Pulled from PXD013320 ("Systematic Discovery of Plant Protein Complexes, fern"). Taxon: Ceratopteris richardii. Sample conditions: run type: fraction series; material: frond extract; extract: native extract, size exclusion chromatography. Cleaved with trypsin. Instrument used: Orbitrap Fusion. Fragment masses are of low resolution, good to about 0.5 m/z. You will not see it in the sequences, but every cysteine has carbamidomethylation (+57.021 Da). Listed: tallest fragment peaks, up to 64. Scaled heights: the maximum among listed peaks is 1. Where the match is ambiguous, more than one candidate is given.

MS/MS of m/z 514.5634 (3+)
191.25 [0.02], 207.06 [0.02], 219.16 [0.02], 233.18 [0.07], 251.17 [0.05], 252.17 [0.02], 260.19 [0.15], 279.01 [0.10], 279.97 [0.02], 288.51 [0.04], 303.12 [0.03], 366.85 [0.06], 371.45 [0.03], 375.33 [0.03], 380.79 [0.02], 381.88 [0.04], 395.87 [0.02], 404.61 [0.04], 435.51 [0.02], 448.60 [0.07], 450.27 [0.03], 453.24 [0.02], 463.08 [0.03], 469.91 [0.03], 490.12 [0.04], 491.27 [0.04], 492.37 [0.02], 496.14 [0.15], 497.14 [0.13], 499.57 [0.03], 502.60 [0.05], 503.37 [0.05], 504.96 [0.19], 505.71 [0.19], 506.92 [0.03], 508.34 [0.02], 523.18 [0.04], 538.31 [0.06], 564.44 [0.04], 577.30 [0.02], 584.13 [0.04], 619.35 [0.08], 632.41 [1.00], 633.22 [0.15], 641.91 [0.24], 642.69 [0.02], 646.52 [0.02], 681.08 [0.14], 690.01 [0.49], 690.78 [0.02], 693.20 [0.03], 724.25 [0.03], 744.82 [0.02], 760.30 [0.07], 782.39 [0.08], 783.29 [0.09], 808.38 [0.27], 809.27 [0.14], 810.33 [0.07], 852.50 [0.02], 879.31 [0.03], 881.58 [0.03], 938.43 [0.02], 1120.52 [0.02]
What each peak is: y2 +IK (260.19); y3 +D (375.33); y5 +ED (619.35); y6 +Y (782.39); y8 +GV (938.43); y8 2+ (469.91); y9 2+ +H (538.31); y11 2+ +ST (632.41); y12 2+ +D (690.01); b2 +YD (279.01); b7 (760.30); b7 2+ (380.79); b11 2+ (641.91); y12-H2O 2+ (681.08); a2 (251.17)
Peptide call: YDSTHGVYEDDIK
Confidence: firm, 99%
Modifications: none | Elemental formula: C67H96N16O26 | Explained intensity: 49% | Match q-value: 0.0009 | Protein match: Glyceraldehyde-3-phosphate dehydrogenase (KP509_13G026600, A0A8T2TGG8) | Location: 142-154 | Protein's organism: Ceratopteris richardii | Measured neutral mass: 1540.668 Da | Residues the ladder does not order: S3-T4, G6-V7, E9-D10, I12-K13